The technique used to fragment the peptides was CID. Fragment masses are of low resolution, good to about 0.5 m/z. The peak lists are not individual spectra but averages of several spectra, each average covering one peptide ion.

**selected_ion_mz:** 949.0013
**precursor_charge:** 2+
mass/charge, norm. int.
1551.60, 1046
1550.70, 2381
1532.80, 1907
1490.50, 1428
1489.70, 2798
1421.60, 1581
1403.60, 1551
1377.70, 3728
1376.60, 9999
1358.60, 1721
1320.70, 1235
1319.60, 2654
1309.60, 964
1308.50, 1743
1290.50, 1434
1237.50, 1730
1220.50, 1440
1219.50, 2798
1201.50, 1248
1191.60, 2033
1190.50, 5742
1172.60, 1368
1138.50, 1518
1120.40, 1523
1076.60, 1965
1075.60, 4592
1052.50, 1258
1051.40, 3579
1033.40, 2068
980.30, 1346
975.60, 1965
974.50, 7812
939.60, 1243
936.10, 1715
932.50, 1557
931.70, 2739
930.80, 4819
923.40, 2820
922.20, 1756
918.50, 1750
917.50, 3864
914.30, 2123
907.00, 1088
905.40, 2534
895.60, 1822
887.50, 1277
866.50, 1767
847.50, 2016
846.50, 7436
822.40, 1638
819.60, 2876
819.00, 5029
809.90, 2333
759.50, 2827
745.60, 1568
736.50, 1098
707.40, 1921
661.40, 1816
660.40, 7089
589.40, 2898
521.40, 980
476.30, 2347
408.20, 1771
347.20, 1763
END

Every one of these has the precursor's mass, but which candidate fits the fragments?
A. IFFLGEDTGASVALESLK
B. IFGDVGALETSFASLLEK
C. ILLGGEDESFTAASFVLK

(A)

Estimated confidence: high, 99%
Assigned peaks:
- y14, 1376.60
- y10, 974.50
- y8, 846.50
- y6 or y13++, 660.40
- y12, 1190.50
- y16++, 819.00
- y11, 1075.60
- y9, 917.50
- y14 isotope, 1377.70
- b10, 1051.40
- y5, 589.40
- y7, 759.50
- b8, 923.40
- b12-H2O, 1219.50
- y15, 1489.70
- y13, 1319.60
- b8-H2O, 905.40
- b15, 1550.70
- y4, 476.30
- b10-H2O, 1033.40
- y12 isotope, 1191.60
- y8 isotope, 847.50
- y10 isotope, 975.60
- y11 isotope, 1076.60
- b6, 707.40
- b15-H2O, 1532.80
- b3, 408.20
- y3, 347.20
- y9 isotope, 918.50
- b13, 1308.50
- b12, 1237.50
- y14-H2O, 1358.60
- b7, 822.40
- b14, 1421.60
- y15++, 745.60
- b14-H2O, 1403.60
- b11-H2O, 1120.40
- b11, 1138.50
- b12-H2O isotope, 1220.50
- b13-H2O, 1290.50
- y15 isotope, 1490.50
- y12-H2O, 1172.60
- b9, 980.30
- b10 isotope, 1052.50
- y13 isotope, 1320.70
- b15 isotope, 1551.60
- b4, 521.40
- b13 isotope, 1309.60